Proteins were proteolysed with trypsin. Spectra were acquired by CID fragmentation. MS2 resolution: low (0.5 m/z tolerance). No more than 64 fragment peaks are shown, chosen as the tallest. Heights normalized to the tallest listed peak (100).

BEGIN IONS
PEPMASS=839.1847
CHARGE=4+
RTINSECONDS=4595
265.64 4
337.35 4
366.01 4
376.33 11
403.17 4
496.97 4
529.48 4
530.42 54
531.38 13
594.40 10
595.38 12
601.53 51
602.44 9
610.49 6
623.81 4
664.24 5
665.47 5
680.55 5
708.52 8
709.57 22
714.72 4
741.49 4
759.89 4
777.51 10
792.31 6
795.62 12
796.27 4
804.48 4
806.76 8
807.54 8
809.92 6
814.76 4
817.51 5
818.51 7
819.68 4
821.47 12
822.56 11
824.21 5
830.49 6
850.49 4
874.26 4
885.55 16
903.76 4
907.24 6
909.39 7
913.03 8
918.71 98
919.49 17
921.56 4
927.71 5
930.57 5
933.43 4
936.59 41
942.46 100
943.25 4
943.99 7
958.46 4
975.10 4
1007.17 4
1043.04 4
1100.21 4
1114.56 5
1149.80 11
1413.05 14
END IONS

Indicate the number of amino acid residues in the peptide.
Residue count: 27.

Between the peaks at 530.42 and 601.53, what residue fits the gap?
A gap of 71.11 fits alanine (A), residue mass 71.04.

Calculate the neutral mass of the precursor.
(m/z − 1.00728) × 4 = 3352.710 Da.

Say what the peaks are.
* 376.33 = y1+
* 530.42 = y3+
* 601.53 = y4+
* 927.71 = y7+
* 806.76 = b12++
* 1043.04 = b17++
* 1100.21 = b18++
* 1149.80 = b19++
* 885.55 = b22+++
* 918.71 = b23+++
* 1413.05 = b24++
* 942.46 = b24+++
* 850.49 = b5-NH3+
* 531.38 = y3+ iso1
* 602.44 = y4+ iso1

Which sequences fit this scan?
NHK[TMT6plex]EEMSQLTGQNSGDVNVEINVAPGK[TMT6plex] (confident, 99%)